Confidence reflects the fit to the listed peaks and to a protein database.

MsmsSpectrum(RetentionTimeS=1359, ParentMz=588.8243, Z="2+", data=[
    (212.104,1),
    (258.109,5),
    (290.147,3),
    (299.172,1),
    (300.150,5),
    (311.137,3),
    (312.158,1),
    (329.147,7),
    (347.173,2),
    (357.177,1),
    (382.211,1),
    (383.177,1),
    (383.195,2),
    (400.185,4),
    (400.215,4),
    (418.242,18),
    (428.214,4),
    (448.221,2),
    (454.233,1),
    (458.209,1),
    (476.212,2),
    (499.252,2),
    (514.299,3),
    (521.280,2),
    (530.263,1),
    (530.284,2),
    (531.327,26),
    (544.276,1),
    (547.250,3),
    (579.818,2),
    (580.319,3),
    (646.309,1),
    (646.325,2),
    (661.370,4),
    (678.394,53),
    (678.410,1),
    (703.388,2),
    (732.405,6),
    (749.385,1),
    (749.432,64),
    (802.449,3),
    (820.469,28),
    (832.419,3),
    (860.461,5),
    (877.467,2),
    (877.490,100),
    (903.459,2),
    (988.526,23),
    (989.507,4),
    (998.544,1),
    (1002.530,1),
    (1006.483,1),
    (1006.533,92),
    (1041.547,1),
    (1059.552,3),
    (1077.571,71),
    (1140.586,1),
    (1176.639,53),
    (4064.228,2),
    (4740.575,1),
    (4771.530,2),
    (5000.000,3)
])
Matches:
  VAEGAAFIKDR	0.99
Modifications: none
Chemical formula: C52H85N15O16
Calculated monoisotopic mass: 1175.6299 Da
Backbone bonds with an ion: 10 of 10
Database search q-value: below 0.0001
Protein: Lea-1B' (D4NWG0)
Annotated peaks: y2 = 290.147; y3 = 418.242; y4 = 531.327; y5 = 678.394; y6 = 749.432; y7 = 820.469; y8 = 877.490; y9 = 1006.533; y10 = 1077.571; b4 = 357.177; b5 = 428.214; b6 = 499.252; b7 = 646.325; b10 = 1002.530; y4-NH3 = 514.299; y5-NH3 = 661.370; y6-NH3 = 732.405; y8-NH3 = 860.461; y9-H2O = 988.526; y9-NH3 = 989.507; y10-H2O = 1059.552; y10-H2O(2+) = 530.284; p-H2O(2+) = 579.818; p = 1176.639; int(AEG) = 258.109; int(AEGA) = 329.147; int(GAAF) = 347.173; p-H2O(2+) iso1 = 580.319

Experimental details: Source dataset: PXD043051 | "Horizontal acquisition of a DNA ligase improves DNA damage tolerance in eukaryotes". The biological source of the sample is Adineta vaga. Proteolysis was carried out with trypsin. The measurements were made on timsTOF Pro.